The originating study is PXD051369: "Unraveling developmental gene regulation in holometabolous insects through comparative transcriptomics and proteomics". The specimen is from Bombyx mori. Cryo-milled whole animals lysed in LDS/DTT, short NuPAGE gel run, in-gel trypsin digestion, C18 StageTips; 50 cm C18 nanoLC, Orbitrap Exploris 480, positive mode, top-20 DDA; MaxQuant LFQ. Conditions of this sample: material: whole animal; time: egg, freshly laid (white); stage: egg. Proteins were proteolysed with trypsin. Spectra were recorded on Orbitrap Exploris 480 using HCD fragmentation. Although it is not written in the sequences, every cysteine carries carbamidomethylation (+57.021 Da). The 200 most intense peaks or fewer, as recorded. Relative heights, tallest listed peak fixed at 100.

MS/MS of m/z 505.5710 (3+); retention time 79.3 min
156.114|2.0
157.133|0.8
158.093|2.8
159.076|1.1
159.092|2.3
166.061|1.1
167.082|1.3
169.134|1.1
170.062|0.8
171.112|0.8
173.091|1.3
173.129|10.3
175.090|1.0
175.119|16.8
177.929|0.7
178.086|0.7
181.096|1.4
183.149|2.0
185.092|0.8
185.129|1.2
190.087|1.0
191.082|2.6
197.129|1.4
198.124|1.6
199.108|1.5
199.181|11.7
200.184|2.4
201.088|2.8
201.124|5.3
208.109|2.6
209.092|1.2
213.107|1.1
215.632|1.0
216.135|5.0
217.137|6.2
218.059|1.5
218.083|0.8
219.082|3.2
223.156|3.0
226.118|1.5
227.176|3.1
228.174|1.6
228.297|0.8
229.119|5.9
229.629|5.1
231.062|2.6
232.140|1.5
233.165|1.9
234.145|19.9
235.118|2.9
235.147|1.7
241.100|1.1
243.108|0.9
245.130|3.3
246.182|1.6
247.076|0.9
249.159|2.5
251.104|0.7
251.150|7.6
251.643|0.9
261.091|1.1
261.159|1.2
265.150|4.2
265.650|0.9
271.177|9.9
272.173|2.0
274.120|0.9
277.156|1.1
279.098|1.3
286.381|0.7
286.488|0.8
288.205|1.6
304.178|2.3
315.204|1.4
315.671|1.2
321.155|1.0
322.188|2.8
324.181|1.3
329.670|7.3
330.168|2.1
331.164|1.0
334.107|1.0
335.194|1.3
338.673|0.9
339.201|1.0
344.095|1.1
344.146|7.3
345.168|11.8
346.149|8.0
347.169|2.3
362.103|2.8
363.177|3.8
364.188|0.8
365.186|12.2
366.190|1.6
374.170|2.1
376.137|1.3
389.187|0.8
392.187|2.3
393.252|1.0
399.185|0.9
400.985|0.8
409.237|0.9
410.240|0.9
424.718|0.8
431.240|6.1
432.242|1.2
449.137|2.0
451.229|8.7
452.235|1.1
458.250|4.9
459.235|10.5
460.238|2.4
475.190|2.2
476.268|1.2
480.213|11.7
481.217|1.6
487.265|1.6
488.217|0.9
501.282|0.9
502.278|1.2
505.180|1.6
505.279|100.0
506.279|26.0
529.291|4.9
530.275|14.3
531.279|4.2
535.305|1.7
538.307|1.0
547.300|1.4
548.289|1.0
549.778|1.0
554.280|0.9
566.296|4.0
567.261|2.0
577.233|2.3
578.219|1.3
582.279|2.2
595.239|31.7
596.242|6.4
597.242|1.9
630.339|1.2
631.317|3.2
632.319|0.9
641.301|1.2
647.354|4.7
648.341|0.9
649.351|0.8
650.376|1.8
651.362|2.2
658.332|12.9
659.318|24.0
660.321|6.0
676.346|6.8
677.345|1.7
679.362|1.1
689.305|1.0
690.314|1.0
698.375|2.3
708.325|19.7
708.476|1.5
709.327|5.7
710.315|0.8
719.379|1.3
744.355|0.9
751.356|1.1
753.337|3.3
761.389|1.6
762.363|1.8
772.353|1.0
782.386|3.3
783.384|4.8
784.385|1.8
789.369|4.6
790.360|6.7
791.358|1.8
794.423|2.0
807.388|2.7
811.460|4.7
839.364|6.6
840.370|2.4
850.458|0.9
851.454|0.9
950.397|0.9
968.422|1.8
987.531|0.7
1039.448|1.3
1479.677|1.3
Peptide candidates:
1) QPHLAEMLDDMSK, very strong
Elemental formula: C63H103N17O22S2; Calculated monoisotopic mass: 1513.6905 Da; Mass error: +0.4 ppm; Explained intensity: 52%; Bond coverage: 10 of 12; Precursor neutral mass: 1513.691 Da
Peak identities: y5 (595.239), b6-NH3 (659.318), y2 (234.145), y6 (708.325), b5-NH3 (530.275), b6-H2O (658.332), y3 (365.186), b3-H2O (345.168), y4 (480.213), b4-NH3 (459.235), internal HLAE (451.229), b3-NH3 (346.149), internal HL (251.150), internal LDD (344.146), b6-H2O(2+) (329.670), b6 (676.346), b7-NH3 (790.360), y7 (839.364), y5+i (596.242), internal ML-CO (217.137), b6-NH3+i (660.321), internal LD (229.119), y6+i (709.327), internal LD-CO (201.124), b4-H2O(2+) (229.629), y2-H2O (216.135), b5-H2O (529.291), b4-H2O (458.250), b7-H2O (789.369), b5-H2O(2+) (265.150), b5-NH3+i (531.279), b3 (363.177), internal ML (245.130), internal MS (219.082), internal HL-CO (223.156), internal PH (235.118), internal HLA (322.188), internal DDM (362.103), internal AE (201.088), b7 (807.388), internal DD (231.062), b2-H2O (208.109), b4-NH3+i (460.238), y7+i (840.370), y5-H2O (577.233), internal MLDD (475.190), b6-H2O(2+)+i (330.168), internal DDMS (449.137), y5+2i (597.242), b7-NH3+i (791.358), y2+i (235.147), b6+i (677.345), y4+i (481.217), a2 (198.124), y3+i (366.190), b2 (226.118), b5 (547.300), y9 (1039.448), internal AE-CO (173.091), y5-NH3 (578.219), internal LA (185.129), b2-NH3 (209.092), b4 (476.268), internal HLAE+i (452.235), internal EM (261.091), y6-H2O (690.314), internal DMS (334.107), b6(2+) (338.673), b5-H2O(2+)+i (265.650), internal DM (247.076), y8-H2O (950.397), internal LA-CO (157.133)